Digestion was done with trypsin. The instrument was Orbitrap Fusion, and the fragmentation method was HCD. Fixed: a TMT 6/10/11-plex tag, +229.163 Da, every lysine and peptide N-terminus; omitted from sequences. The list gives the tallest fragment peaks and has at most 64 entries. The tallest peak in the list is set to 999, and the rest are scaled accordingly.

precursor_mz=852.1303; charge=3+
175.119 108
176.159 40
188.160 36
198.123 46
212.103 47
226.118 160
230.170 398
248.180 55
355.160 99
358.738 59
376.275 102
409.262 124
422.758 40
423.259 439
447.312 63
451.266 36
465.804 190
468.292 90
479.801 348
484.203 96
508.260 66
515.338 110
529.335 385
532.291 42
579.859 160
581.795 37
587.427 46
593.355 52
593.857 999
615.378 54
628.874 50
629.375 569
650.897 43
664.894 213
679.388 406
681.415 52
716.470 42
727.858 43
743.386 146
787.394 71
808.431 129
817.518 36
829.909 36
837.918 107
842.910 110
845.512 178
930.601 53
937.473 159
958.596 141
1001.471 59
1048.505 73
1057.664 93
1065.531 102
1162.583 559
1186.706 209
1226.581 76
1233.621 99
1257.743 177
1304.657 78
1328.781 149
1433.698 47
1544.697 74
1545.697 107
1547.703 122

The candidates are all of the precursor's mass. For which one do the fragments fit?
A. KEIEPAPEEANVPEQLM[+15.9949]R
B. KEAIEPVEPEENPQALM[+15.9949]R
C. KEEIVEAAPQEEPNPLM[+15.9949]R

The peptide is KEEIVEAAPQEEPNPLM[+15.9949]R (C). How many b and y ions match? 6 for A, 4 for B and 20 for C.

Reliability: highly likely
Labelled peaks: 175.119: y1 | 198.123: internal-PQ-CO | 212.103: internal-PN | 226.118: internal-PQ | 230.170: cleaved tag | 355.160: internal-PQE | 358.738: b2^2 | 423.259: b3^2 | 468.292: y4-CH4SO | 479.801: b4^2 | 484.203: internal-PQEE | 529.335: b5^2 | 532.291: y4 | 587.427: b1 | 593.857: b6^2 | 629.375: b7^2 | 664.894: b8^2 | 679.388: y6-CH4SO | 716.470: b2 | 743.386: y6 | 808.431: y7-CH4SO | 817.518: a3 | 845.512: b3 | 930.601: a4 | 937.473: y8-CH4SO | 958.596: b4 | 1001.471: y8 | 1057.664: b5 | 1065.531: y9-CH4SO | 1162.583: y10-CH4SO | 1186.706: b6 | 1226.581: y10 | 1233.621: y11-CH4SO | 1257.743: b7 | 1304.657: y12-CH4SO | 1328.781: b8 | 1433.698: y13-CH4SO